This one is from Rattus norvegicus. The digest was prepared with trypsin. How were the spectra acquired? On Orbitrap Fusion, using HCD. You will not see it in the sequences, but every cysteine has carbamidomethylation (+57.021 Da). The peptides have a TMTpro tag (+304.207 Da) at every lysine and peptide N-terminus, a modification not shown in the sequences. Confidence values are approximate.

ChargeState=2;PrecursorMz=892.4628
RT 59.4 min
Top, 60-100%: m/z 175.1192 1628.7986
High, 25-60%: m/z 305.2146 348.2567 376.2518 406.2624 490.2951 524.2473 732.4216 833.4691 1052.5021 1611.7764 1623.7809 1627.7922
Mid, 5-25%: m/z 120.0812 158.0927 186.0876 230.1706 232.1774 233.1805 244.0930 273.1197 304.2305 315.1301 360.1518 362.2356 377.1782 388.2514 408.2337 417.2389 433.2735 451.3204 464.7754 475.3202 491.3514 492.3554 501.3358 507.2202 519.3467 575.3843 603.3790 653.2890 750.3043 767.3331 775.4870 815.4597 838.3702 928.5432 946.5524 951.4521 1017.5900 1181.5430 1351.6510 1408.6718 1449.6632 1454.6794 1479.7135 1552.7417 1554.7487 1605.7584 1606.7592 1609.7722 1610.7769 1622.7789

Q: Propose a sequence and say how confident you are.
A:
1. AGGIETIANEFSDR [confident]

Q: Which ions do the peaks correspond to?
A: 120.08 = Imm-F | 158.09 = y1-NH3 | 175.12 = y1 | 186.09 = internal AN | 244.09 = internal NE | 273.12 = y2-NH3 | 305.21 = cleaved tag | 315.13 = internal ANE | 348.26 = a1 | 360.15 = y3-NH3 | 376.25 = b1 | 377.18 = y3 | 433.27 = b2 | 490.30 = b3 | 507.22 = y4-NH3 | 524.25 = y4 | 575.38 = a4 | 603.38 = b4 | 653.29 = y5 | 732.42 = b5 | 750.30 = y6-NH3 | 767.33 = y6 | 815.46 = b6-H2O | 833.47 = b6 | 838.37 = y7 | 928.54 = b7-H2O | 946.55 = b7 | 951.45 = y8 | 1017.59 = b8 | 1052.50 = y9 | 1181.54 = y10 | 1351.65 = y12 | 1408.67 = y13

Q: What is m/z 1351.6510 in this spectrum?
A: The peak at m/z 1351.6510 is assigned to y12, which represents the last 12 residues (GIETIANEFSDR), charge 1+.

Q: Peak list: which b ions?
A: b1, b2, b3, b4, b5, b6, b7 and b8.